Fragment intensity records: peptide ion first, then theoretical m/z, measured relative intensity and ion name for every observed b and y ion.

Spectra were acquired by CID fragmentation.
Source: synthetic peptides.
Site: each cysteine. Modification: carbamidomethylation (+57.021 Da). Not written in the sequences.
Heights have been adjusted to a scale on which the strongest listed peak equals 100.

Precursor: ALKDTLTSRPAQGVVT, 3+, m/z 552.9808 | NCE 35
157.115 1 b3++
185.128 1 b2
219.134 6 y2
313.223 1 b3
318.202 1 y3
372.219 1 b7++
375.224 1 y4
415.735 1 b8++
428.250 1 b4
493.785 2 b9++
503.282 1 y5
508.280 1 y10++
529.298 1 b5
542.311 1 b10++
574.320 1 y6
577.830 2 b11++
615.346 1 y12++
641.859 4 b12++
642.382 4 b6
670.370 7 b13++
671.372 2 y7
719.904 100 b14++
743.430 1 b7
769.438 100 b15++
827.473 1 y8
830.462 1 b8
914.505 1 y9
986.563 1 b9
1015.553 1 y10
1128.637 1 y11

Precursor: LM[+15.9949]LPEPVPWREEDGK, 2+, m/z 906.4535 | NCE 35
261.127 4 b2
319.161 5 y3
374.211 16 b3
448.204 3 y4
471.264 1 b4
508.743 6 y8++
558.278 1 y9++
577.246 3 y5
600.306 13 b5
606.804 18 y10++
618.334 1 b10++
671.325 2 y11++
682.855 1 b11++
697.359 1 b6
719.852 95 y12++
733.348 10 y6
747.376 1 b12++
776.394 74 y13++
796.427 39 b7
804.890 11 b13++
833.401 5 b14++
849.911 10 y14++
893.480 1 b8
919.427 2 y7
1016.480 100 y8
1079.559 4 b9
1115.548 3 y9
1212.601 78 y10
1235.661 18 b10
1341.643 4 y11
1364.703 7 b11
1438.696 57 y12
1493.746 10 b12
1551.780 9 y13
1608.773 45 b13
1665.794 3 b14

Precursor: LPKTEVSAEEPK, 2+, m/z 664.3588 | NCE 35
211.144 2 b2
244.166 18 y2
339.239 9 b3
373.208 3 y3
378.219 1 b7++
380.198 1 y7++
440.287 4 b4
478.258 1 b9++
495.243 1 y9++
502.251 3 y4
542.780 1 b10++
559.290 100 y10++
569.329 6 b5
573.288 6 y5
591.306 2 b11++
607.817 76 y11++
660.320 1 y6
668.398 1 b6
755.430 3 b7
759.388 15 y7
826.467 2 b8
888.431 20 y8
955.509 8 b9
989.479 49 y9
1084.552 26 b10
1117.573 14 y10
1181.605 1 b11
1214.626 1 y11

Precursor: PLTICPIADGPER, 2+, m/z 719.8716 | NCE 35
211.144 3 b2
304.162 1 y2
312.192 13 b3
379.196 5 y7++
401.214 1 y3
425.276 8 b4
427.722 1 y8++
458.236 55 y4
507.737 12 y9++
564.279 1 y10++
573.263 8 y5
585.307 16 b5
614.803 5 y11++
644.300 13 y6
671.345 3 y12++
682.359 2 b6
757.384 3 y7
795.443 5 b7
854.437 100 y8
866.480 3 b8
981.507 34 b9
1014.467 89 y9
1038.529 1 b10
1127.551 20 y10
1135.582 1 b11
1228.599 32 y11
1264.624 2 b12
1341.683 2 y12

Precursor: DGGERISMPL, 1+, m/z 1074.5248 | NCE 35
359.120 1 b4
360.195 1 y3
447.227 1 y4
515.221 1 b5
560.311 1 y5
628.305 1 b6
715.337 10 b7
716.412 18 y6
845.455 1 y7
846.377 10 b8
902.476 1 y8
943.430 100 b9
959.498 15 y9

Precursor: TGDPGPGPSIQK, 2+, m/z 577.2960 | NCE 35
274.103 7 b3
275.171 2 y2
315.184 1 y6++
363.711 4 y7++
371.156 1 b4
388.255 1 y3
392.222 2 y8++
428.178 5 b5
440.748 100 y9++
475.287 1 y4
498.261 15 y10++
525.230 1 b6
526.772 2 y11++
572.340 1 y5
582.252 1 b7
629.362 1 y6
679.305 1 b8
726.414 12 y7
766.337 1 b9
783.436 5 y8
879.421 3 b10
880.489 20 y9
995.516 1 y10
1007.479 5 b11
1052.537 1 y11

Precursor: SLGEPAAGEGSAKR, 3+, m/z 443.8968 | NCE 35
175.119 1 y1
187.629 3 y3++
201.123 37 b2
231.145 1 y4++
258.145 3 b3
259.656 1 y5++
303.214 1 y2
324.177 1 y6++
374.251 1 y3
387.187 17 b4
423.725 1 y9++
461.283 1 y4
484.240 1 b5
518.305 1 y5
536.773 4 y11++
555.277 1 b6
565.283 100 y12++
578.286 1 b13++
621.826 2 y13++
626.314 1 b7
647.347 1 y6
704.369 1 y7
775.406 1 y8
812.378 1 b9
846.443 1 y9
869.400 1 b10
943.496 1 y10
956.432 1 b11
1027.469 1 b12

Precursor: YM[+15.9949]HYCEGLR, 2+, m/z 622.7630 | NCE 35
175.119 1 y1
288.203 1 y2
306.118 1 b4++
311.106 9 b2
317.652 1 y5++
345.224 7 y3
386.133 1 b5++
399.184 1 y6++
448.165 7 b3
467.714 100 y7++
474.267 6 y4
479.165 1 b7++
535.707 2 b8++
541.231 14 y8++
611.228 12 b4
634.298 19 y5
771.259 2 b5
797.361 34 y6
900.302 7 b6
934.420 60 y7
957.323 1 b7
1070.407 4 b8
1081.455 1 y8

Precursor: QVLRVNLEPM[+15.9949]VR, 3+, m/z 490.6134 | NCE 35
175.119 1 y1
211.115 1 y3++
228.134 6 b2
249.163 1 b4++
259.641 17 y4++
274.187 1 y2
298.698 1 b5++
324.163 9 y5++
341.218 1 b3
355.719 1 b6++
380.705 4 y6++
412.261 1 b7++
421.223 1 y3
437.726 2 y7++
476.782 11 b8++
497.319 1 b4
518.276 100 y4
525.309 1 b9++
565.311 5 y9++
596.388 1 b5
621.853 24 y10++
647.318 12 y5
648.361 3 b11++
671.387 3 y11++
710.431 1 b6
760.402 5 y6
823.515 1 b7
874.445 1 y7
952.557 1 b8

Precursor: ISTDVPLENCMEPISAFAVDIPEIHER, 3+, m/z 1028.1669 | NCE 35
302.171 1 b3
304.162 4 y2
342.177 1 y5++
390.704 2 y6++
417.198 5 b4
441.220 5 y3
447.246 8 y7++
504.759 2 y8++
516.266 30 b5
554.293 10 y9++
554.305 10 y4
589.812 4 y10++
613.319 2 b6
683.347 3 y5
698.865 2 y12++
726.403 7 b7
742.381 5 y13++
780.400 100 y6
798.923 1 y14++
847.449 29 y15++
855.446 13 b8
893.484 31 y7
911.970 9 y16++
969.489 4 b9
977.491 10 y17++
1008.511 44 y8
1057.506 17 y18++
1107.579 21 y9
1114.527 28 y19++
1129.519 3 b10
1178.616 28 y10
1179.049 28 y20++
1260.560 4 b11
1325.685 8 y11
1389.603 27 b12
1391.165 22 y24++
1396.722 3 y12
1483.754 4 y13
1485.205 3 y26++
1486.655 1 b13
1596.838 1 y14
1599.739 7 b14
1686.771 2 b15
1693.891 4 y15
1757.808 4 b16
1822.933 1 y16
1904.877 1 b17
1975.914 1 b18

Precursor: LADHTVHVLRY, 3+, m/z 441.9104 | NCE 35
182.081 13 y1
185.128 15 b2
219.111 1 b4++
226.137 1 y3++
275.671 4 y4++
300.155 6 b3
319.169 1 b6++
338.182 7 y2
344.200 35 y5++
387.698 90 b7++
393.735 5 y6++
437.214 1 b4
437.233 1 b8++
444.259 1 y7++
451.266 30 y3
493.775 1 b9++
512.788 50 y8++
538.262 4 b5
550.335 43 y4
570.301 100 y9++
605.820 79 y10++
637.330 8 b6
687.394 15 y5
774.389 4 b7
786.462 5 y6
873.458 1 b8
887.510 5 y7
986.542 1 b9
1024.569 1 y8

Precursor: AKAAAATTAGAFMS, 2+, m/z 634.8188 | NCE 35
200.139 4 b2
237.090 21 y2
271.176 3 b3
293.171 1 b7++
342.214 15 b4
379.214 2 b9++
384.159 16 y3
413.251 34 b5
443.243 3 b11++
455.196 5 y4
484.288 54 b6
512.217 19 y5
516.777 14 b12++
582.298 72 b13++
583.254 63 y6
585.336 34 b7
599.300 4 y13++
684.302 31 y7
686.383 20 b8
757.420 37 b9
785.350 45 y8
814.442 8 b10
856.387 26 y9
885.479 71 b11
927.424 14 y10
998.461 5 y11
1032.547 100 b12
1069.498 10 y12
1163.588 2 b13
1197.593 1 y13